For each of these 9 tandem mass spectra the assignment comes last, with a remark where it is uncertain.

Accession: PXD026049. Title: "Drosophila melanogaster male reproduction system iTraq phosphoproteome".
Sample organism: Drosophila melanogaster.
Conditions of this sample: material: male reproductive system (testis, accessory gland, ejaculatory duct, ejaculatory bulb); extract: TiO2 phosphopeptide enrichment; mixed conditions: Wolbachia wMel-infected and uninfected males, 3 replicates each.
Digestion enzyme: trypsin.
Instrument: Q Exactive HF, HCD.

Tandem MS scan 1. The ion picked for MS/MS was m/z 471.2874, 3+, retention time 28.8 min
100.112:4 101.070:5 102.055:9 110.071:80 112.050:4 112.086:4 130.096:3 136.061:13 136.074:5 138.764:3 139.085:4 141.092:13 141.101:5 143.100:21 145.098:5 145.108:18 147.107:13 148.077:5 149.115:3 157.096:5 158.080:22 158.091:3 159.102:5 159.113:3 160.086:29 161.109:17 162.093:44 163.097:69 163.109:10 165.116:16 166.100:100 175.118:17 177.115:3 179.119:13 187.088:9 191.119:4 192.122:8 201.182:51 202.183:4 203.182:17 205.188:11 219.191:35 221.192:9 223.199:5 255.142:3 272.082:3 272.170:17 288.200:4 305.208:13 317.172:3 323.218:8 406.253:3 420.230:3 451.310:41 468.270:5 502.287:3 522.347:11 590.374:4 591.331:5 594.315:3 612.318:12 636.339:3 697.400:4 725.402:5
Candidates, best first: unassigned

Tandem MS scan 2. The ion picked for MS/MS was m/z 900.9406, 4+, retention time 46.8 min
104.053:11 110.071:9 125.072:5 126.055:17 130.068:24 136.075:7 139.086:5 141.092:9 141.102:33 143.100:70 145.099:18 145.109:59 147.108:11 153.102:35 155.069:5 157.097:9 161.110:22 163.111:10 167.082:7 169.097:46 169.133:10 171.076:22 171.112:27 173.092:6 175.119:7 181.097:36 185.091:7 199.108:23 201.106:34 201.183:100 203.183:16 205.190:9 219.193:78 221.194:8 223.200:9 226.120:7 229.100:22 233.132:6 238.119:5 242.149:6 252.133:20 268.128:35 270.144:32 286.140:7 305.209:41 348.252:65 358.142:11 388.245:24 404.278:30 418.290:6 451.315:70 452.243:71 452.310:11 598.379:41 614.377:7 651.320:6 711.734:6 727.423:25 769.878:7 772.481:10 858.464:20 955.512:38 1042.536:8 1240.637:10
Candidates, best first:
* (itraq8)-M(ox)PK(itraq8)EDDES(ph)PVSTAPATPTSPMEFK(itraq8), probability 80%
What each peak is:
452.24 → b1
451.32 → y1
305.21 → cleaved tag
598.38 → y2
955.51 → y5
270.14 → TAP internal
727.42 → y3
252.13 → TAP-18 internal
858.46 → y4
358.14 → PME internal
104.05 → immonium M
1240.64 → y8
1042.54 → y6
769.88 → b8-98(2+)

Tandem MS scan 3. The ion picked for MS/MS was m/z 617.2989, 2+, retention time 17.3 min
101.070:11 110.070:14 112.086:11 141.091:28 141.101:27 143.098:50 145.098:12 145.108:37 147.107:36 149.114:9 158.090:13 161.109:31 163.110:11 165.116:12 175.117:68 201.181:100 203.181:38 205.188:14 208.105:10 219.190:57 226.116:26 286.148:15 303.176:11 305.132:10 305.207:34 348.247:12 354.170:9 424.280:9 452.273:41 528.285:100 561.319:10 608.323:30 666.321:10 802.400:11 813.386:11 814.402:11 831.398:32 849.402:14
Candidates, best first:
* (itraq8)-FSS(ph)PQQR, probability 50%
What each peak is:
528.29 → y4
175.12 → y1
452.27 → b1
608.32 → b3-98
286.15 → y2-17
158.09 → y1-17
303.18 → y2
101.07 → immonium Q
112.09 → immonium R-17
424.28 → a1

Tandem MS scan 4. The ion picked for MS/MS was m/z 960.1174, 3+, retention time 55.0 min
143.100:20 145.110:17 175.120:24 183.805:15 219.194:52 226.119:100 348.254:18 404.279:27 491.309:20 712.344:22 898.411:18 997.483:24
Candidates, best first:
* (itraq8)-VSPTMGGS(ph)PGGGSTPQVVADTC(cam)YIR, probability 50%
* (itraq8)-VSPT(ph)MGGSPGGGSTPQVVADTC(cam)YIR, probability 15%
* (itraq8)-VSPTMGGSPGGGST(ph)PQVVADTC(cam)YIR, probability 10%
* (itraq8)-VSPTMGGSPGGGS(ph)TPQVVADTC(cam)YIR, probability 5%
From protein: FI22004p1 (cg7879, Q9W0D6)
What each peak is under the best match:
404.28 → b1
175.12 → y1
997.48 → y8
712.34 → y5
491.31 → b2
898.41 → y7

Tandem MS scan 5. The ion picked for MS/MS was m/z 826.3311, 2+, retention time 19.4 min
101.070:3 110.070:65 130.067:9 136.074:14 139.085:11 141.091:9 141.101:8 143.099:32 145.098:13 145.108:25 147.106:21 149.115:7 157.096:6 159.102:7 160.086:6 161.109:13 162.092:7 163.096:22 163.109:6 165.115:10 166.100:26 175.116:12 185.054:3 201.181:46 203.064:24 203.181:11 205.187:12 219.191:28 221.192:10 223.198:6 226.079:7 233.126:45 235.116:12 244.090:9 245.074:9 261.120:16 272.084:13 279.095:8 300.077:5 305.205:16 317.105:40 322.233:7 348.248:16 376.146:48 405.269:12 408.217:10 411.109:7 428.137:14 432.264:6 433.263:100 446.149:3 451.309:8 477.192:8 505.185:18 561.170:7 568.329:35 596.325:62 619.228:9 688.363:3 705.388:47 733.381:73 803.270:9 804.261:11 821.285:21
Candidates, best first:
* (itraq8)-QYHPYDENS(ph)D, probability 65%
What each peak is:
433.26 → b1
733.38 → b3
110.07 → immonium H
596.33 → b2
705.39 → a3
317.11 → y3-98
568.33 → a2
203.06 → y2-98
821.29 → y7-98
136.07 → immonium Y
405.27 → a1
561.17 → y5-98
101.07 → immonium Q
446.15 → y4-98

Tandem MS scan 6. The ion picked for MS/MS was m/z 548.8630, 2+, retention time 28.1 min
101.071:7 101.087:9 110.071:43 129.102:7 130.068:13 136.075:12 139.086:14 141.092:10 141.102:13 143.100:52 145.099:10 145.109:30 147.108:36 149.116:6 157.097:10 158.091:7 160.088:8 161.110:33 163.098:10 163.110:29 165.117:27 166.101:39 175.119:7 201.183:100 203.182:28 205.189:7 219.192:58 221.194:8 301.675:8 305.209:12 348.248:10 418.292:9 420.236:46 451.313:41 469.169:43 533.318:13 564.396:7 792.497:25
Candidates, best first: unknown

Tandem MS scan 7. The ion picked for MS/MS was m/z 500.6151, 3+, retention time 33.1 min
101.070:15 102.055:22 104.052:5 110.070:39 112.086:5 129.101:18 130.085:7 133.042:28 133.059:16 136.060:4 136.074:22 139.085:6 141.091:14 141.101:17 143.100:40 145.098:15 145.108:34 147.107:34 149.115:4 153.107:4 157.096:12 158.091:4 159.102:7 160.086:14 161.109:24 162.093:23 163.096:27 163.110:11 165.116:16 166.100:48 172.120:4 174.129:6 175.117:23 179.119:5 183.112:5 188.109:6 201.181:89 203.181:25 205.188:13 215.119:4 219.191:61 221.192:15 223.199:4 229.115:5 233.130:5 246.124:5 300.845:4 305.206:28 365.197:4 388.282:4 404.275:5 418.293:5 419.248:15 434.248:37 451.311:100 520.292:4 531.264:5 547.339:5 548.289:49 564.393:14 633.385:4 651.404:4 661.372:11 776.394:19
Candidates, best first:
* (itraq8)-ENLDC(cam)IK(itraq8), probability 90%
From protein: Aconitate hydratase, mitochondrial (mAcon2, Q8T4D6)
Stretches of unproven order: none
What each peak is:
451.31 → y1
548.29 → b2
434.25 → b1
305.21 → cleaved tag
133.04 → immonium C(cam)
102.06 → immonium E
776.39 → b4
564.39 → y2
661.37 → b3
531.26 → b2-17
520.29 → a2

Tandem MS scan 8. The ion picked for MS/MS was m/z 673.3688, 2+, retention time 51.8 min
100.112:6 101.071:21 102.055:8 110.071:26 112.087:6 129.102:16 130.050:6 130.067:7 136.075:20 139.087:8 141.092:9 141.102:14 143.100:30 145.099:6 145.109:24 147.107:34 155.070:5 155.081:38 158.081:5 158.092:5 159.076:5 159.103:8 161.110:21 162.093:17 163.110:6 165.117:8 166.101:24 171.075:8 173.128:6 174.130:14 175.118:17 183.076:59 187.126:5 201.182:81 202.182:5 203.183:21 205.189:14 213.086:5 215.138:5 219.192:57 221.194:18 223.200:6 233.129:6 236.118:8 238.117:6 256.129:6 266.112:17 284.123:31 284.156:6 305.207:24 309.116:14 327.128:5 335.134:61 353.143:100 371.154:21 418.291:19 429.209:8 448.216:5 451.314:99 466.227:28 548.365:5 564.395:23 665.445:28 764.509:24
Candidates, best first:
* (ac)-SAT(ph)SLVTIK(itraq8), probability 40%
* (ac)-S(ph)ATSLVTIK(itraq8), probability 35%
* (ac)-SATS(ph)LVTIK(itraq8), probability 20%
What each peak is under the best match:
451.31 → y1
183.08 → b2-18
284.12 → b3-98
665.45 → y3
764.51 → y4
564.40 → y2
371.15 → b4-98
102.06 → a1
130.05 → b1

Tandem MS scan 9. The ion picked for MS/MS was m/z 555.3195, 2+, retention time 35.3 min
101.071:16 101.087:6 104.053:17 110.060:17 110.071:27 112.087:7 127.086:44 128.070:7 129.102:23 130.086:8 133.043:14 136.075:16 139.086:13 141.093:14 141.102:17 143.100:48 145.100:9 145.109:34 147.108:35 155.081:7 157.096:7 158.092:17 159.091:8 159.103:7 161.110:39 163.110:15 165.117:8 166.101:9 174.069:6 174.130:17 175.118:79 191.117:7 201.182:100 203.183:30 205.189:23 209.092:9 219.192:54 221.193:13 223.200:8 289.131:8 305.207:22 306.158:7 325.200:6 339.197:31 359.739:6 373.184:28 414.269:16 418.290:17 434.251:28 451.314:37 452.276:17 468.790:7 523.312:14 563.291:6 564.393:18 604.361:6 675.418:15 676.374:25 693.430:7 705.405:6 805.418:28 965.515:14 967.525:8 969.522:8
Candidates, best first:
* (itraq8)-ELGTVMR, probability 90%
Stretches of unproven order: none
What each peak is:
175.12 → y1
434.25 → b1
676.37 → y6
104.05 → immonium M
158.09 → y1-17
289.13 → y2-17
112.09 → immonium R-17
306.16 → y2
563.29 → y5
705.41 → b4
604.36 → b3